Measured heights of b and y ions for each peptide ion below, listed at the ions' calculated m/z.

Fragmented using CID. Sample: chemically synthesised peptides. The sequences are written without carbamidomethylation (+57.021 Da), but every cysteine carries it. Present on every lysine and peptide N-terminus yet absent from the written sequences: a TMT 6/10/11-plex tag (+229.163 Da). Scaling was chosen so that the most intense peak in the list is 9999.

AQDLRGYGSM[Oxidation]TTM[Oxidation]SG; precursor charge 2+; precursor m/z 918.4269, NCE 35
544.293=9999 [b3]
763.877=1250 [b12++]
813.478=1250 [b5]
1292.561=5000 [y12]

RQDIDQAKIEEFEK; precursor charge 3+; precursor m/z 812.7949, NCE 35
315.182=300 [b3++]
376.276=1200 [y1]
386.271=400 [b1]
429.238=400 [b5++]
493.267=200 [b6++]
505.318=400 [y2]
514.330=300 [b2]
629.357=2099 [b3]
652.387=1400 [y3]
690.911=600 [y7++]
707.414=1899 [b8++]
726.429=600 [y8++]
742.441=400 [b4]
763.956=1200 [b9++]
781.429=5097 [y4]
790.458=9999 [y9++]
828.478=800 [b10++]
847.972=500 [y10++]
857.468=5600 [b5]
892.999=1400 [b11++]
904.514=3601 [y11++]
910.472=1300 [y5]
962.027=400 [y12++]
966.533=500 [b12++]
985.526=300 [b6]
1023.556=1000 [y6]
1026.057=500 [y13++]
1031.054=1300 [b13++]
1056.564=200 [b7]
1380.814=100 [y7]
1451.851=100 [y8]
1579.910=200 [y9]

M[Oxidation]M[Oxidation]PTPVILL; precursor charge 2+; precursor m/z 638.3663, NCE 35
245.186=3104 [y2]
358.270=1723 [y3]
377.206=690 [b1]
524.241=1723 [b2]
554.391=2413 [y5]
621.294=1723 [b3]
722.341=3104 [b4]
752.492=345 [y7]
899.527=1723 [y8]
918.463=6548 [b6]
1031.547=9999 [b7]

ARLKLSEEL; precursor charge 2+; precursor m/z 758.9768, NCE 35
301.207=100 [b1]
457.308=400 [b2]
464.329=600 [b4++]
520.871=700 [b5++]
564.387=900 [b6++]
570.393=300 [b3]
608.877=100 [y8++]
628.908=6498 [b7++]
693.429=9999 [b8++]
927.650=100 [b4]
947.561=400 [y6]
1060.645=600 [y7]
1127.766=100 [b6]